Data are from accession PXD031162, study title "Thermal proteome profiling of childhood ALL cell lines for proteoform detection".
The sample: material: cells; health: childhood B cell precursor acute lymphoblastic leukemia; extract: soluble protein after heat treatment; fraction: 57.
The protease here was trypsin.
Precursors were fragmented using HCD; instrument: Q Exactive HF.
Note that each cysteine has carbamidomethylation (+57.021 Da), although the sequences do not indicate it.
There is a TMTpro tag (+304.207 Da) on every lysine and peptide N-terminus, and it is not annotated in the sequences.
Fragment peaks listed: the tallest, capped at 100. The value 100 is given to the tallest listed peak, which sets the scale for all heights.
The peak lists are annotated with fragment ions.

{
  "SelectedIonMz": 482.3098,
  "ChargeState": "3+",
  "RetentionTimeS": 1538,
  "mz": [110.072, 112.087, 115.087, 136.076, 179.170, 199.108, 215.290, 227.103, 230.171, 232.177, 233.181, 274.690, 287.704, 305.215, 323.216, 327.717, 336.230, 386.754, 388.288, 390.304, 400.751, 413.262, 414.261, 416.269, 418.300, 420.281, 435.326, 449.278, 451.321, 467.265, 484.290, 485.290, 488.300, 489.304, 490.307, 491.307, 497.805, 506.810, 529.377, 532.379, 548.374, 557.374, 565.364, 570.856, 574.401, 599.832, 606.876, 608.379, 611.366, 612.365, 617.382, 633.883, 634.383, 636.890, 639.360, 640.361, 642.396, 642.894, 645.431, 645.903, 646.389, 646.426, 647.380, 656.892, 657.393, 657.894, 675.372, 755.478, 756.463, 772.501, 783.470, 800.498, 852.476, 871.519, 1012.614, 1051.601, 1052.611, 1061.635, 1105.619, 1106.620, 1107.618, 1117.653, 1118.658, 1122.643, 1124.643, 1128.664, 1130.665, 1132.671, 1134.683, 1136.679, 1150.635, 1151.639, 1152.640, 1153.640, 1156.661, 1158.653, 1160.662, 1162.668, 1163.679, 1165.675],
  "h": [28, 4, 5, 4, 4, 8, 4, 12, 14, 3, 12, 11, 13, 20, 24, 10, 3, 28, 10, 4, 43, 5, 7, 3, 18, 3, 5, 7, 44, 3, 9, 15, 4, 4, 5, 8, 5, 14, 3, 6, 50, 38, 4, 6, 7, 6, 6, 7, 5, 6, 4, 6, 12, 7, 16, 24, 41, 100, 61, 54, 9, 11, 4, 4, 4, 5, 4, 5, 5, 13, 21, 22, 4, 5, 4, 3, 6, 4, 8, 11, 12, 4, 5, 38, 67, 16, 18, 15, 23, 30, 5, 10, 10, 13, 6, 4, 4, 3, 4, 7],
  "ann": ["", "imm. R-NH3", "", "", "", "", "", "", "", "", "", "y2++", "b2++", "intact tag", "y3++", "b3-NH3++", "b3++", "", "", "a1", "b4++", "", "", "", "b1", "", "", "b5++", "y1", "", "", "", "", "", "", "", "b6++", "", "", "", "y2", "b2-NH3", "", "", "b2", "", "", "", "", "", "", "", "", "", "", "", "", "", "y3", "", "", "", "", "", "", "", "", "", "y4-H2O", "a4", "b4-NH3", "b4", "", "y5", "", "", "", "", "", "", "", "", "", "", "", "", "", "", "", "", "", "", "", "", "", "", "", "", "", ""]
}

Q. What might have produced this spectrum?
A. LRPEPPK
ID confidence: high, 98%

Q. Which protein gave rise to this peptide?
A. Bromodomain-containing protein 4 (BRD4, O60885), residues 1129 to 1135; it is shared, with other genes numbering 2.

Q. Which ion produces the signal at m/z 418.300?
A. That peak, m/z 418.300, is b1: the first residue (L), charge 1+.

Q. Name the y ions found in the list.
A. y1, y2, y3 and y5.